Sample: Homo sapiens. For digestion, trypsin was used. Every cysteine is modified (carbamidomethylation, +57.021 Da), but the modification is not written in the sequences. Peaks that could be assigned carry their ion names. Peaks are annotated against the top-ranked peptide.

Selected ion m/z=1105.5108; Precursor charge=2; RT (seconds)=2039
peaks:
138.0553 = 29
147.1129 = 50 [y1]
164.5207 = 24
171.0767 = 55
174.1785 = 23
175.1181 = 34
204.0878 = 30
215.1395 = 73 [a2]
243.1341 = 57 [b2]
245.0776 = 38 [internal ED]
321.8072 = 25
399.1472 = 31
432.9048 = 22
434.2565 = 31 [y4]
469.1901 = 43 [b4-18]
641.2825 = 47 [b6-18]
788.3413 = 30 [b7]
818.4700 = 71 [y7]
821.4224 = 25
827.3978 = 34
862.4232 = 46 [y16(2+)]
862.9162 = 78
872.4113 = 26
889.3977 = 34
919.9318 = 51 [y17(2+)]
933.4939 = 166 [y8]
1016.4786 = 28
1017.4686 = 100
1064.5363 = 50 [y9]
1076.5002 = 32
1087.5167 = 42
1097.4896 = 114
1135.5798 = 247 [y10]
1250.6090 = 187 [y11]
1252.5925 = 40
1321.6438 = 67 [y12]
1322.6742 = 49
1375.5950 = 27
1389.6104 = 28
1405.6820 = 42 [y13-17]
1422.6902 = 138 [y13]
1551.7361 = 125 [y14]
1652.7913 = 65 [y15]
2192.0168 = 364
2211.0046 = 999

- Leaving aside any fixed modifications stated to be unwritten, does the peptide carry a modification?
  Yes, specifically deamidation on N13.

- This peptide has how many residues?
  Its length is 20 residues.

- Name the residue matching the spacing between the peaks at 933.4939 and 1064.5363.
  A difference of 131.0424 is observed; it matches methionine (M), residue mass 131.0405.

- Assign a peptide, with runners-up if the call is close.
  ELEDATETADAMN(deam)REVSSLK
Match probability: 98%

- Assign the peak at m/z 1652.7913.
  Assignment for m/z 1652.7913: y15, i.e. the last 15 residues (TETADAMNREVSSLK), charge 1+.

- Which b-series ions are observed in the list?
  b2 and b7.